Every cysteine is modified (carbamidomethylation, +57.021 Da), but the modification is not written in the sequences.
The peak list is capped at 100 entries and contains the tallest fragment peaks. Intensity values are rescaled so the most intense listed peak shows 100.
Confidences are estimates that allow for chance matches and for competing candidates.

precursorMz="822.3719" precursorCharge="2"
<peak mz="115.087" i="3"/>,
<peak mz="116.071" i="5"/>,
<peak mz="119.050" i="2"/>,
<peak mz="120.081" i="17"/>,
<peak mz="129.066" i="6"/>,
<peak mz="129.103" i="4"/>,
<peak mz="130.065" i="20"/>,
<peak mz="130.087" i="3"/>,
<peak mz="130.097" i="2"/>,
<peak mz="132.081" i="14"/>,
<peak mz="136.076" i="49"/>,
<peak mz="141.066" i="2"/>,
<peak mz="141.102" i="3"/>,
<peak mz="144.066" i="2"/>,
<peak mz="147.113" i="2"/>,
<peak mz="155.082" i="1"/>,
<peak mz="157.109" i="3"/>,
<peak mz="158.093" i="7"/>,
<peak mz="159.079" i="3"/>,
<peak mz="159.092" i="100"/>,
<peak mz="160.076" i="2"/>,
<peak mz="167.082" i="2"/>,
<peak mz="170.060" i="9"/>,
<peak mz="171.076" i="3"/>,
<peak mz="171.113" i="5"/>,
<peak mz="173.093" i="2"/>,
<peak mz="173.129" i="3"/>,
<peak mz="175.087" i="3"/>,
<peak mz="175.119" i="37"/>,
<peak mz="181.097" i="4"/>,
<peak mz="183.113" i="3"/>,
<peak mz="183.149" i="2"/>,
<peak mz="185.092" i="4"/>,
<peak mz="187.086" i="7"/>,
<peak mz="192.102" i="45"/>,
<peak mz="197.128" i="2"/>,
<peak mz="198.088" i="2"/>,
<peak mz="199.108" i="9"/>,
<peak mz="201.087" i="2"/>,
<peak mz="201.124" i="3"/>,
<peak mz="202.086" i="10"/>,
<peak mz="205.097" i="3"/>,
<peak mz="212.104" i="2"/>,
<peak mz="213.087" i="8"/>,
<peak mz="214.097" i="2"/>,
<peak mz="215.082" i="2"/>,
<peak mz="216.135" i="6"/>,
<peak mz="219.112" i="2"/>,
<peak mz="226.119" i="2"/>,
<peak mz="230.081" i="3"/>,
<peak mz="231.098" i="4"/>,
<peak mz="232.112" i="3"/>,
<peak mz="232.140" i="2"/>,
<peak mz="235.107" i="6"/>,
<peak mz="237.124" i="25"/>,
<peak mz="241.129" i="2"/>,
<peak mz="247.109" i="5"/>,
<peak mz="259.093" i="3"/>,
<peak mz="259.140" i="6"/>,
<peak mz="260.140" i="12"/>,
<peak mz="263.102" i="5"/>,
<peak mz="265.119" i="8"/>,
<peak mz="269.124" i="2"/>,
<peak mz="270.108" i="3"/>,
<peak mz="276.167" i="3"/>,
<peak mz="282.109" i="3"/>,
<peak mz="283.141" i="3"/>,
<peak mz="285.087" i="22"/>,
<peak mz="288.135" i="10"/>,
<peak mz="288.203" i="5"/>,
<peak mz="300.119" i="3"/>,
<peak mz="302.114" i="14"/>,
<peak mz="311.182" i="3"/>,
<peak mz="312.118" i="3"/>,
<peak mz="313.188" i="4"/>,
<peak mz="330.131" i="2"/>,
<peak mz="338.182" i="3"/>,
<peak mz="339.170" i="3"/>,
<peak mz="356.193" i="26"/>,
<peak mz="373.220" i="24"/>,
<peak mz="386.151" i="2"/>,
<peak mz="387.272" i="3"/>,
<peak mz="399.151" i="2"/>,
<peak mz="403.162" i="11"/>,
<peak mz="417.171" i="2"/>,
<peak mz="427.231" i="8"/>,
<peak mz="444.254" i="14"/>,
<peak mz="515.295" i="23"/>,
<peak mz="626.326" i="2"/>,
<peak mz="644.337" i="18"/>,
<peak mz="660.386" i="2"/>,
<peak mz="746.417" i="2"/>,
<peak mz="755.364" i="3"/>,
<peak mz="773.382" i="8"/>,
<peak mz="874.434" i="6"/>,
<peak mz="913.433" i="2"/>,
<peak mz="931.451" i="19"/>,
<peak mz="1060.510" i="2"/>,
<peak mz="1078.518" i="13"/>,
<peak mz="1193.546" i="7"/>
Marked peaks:
m/z 175.119: y1
m/z 276.167: y2
m/z 373.220: y3
m/z 444.254: y4
m/z 515.295: y5
m/z 644.337: y6
m/z 773.382: y7
m/z 874.434: y8
m/z 931.451: y9
m/z 1078.518: y10
m/z 1193.546: y11
m/z 265.119: b2
m/z 157.109: y1-H2O
m/z 158.093: y1-NH3
m/z 259.140: y2-NH3
m/z 356.193: y3-NH3
m/z 427.231: y4-NH3
m/z 626.326: y6-H2O
m/z 755.364: y7-H2O
m/z 913.433: y9-H2O
m/z 1060.510: y10-H2O
m/z 247.109: b2-H2O
m/z 237.124: a2
m/z 141.066: internal-GT-H2O
m/z 159.079: internal-GT
m/z 171.113: internal-PT-CO
m/z 173.093: internal-EA-CO
m/z 181.097: internal-PT-H2O
m/z 199.108: internal-PT
m/z 201.087: internal-EA
m/z 205.097: internal-FG
m/z 213.087: internal-TE-H2O
m/z 231.098: internal-TE
m/z 235.107: internal-DF-CO
m/z 259.093: internal-EE
m/z 260.140: internal-TW-CO
m/z 263.102: internal-DF
m/z 288.135: internal-TW
m/z 302.114: internal-WD
m/z 312.118: internal-EEA-H2O
m/z 330.131: internal-EEA
m/z 403.162: internal-TWD
m/z 120.081: F immonium
m/z 136.076: Y immonium
m/z 159.092: W immonium
Interpretation: YTWDFGTEEAAPTR, probability 0.99
Mods: none; Mass error: +1.8 ppm; Share of listed intensity explained: 67%; Cleavages seen: 12 of 13; Source protein: Polycystin-1 (PKD1, P98161); Position in protein: 1412-1425; Taxon: Homo sapiens

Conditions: The sample is from Homo sapiens. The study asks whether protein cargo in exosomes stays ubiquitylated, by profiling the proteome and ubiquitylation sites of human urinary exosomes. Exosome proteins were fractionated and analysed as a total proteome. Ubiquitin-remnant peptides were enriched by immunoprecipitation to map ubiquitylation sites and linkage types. The sample: material: urinary exosomes. Digestion: trypsin. How were the ions fragmented? By HCD.